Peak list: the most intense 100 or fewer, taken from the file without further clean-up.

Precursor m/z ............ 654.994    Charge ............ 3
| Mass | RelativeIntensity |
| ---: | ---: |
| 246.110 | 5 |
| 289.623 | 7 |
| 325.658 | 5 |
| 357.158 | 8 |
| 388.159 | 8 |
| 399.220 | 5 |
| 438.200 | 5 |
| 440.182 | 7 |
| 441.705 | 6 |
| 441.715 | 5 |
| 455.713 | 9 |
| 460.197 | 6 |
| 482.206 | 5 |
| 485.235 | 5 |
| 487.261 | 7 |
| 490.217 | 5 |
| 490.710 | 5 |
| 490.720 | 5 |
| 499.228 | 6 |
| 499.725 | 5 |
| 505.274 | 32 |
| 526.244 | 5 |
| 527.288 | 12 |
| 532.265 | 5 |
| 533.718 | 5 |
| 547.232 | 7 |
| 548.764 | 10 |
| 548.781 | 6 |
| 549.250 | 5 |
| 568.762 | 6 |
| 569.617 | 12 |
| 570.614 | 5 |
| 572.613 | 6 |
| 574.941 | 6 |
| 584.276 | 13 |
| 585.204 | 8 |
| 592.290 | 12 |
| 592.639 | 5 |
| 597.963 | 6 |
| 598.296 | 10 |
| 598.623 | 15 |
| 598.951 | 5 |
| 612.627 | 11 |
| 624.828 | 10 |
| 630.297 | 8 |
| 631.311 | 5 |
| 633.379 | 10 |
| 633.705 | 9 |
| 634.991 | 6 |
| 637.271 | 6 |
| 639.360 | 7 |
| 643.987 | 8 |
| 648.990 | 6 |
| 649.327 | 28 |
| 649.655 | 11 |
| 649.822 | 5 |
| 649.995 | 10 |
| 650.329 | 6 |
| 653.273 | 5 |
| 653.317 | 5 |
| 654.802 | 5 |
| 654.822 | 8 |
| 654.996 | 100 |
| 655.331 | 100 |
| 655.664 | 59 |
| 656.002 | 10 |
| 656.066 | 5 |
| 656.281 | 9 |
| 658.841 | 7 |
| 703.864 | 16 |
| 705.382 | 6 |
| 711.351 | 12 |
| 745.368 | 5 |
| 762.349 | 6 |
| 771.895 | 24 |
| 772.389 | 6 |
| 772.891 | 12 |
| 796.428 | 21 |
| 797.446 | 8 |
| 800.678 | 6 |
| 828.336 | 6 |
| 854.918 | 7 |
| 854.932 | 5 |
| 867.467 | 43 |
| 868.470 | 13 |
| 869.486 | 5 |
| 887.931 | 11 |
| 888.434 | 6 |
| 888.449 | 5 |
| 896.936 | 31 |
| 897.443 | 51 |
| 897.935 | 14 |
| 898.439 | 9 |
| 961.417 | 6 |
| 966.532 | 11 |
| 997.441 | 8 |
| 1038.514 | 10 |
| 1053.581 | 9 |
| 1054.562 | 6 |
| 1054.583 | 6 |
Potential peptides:
- AVSYHASGHSVAYKPGGFK	confident
Theoretical neutral mass: 1961.9748 Da | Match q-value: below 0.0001 | Protein: Claudin-18 (CLDN18, P56856) | Location: 208-226 | Organism: Homo sapiens | Neutral mass: 1961.960 Da
Marked peaks:
655.00  prec³⁺
655.33  prec³⁺ 13C
655.66  prec³⁺ 13C2
897.44  y17²⁺ 13C
867.47  y8
505.27  y5
896.94  y17²⁺
649.33  prec-NH3³⁺
771.90  y15²⁺
796.43  y7
868.47  y8 13C
584.28  b12²⁺
527.29  y10²⁺
966.53  y9
887.93  y17-H2O²⁺
598.30  y17³⁺
633.38  y6
656.00  prec³⁺ 13C3
548.76  b11²⁺
1053.58  y10
455.71  b9²⁺
388.16  int. SYH
997.44  b10
658.84  y13-H2O²⁺
1054.58  y10 13C
888.43  y17-H2O²⁺ 13C
499.23  b10²⁺
648.99  prec-H2O³⁺
490.72  b10-H2O²⁺ 13C
490.22  b10-H2O²⁺
499.73  b10²⁺ 13C

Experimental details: Derived from Homo sapiens. The sample: material: esophagogastric junction tissue. Proteins were cut into peptides with trypsin. Instrument used: autoflex.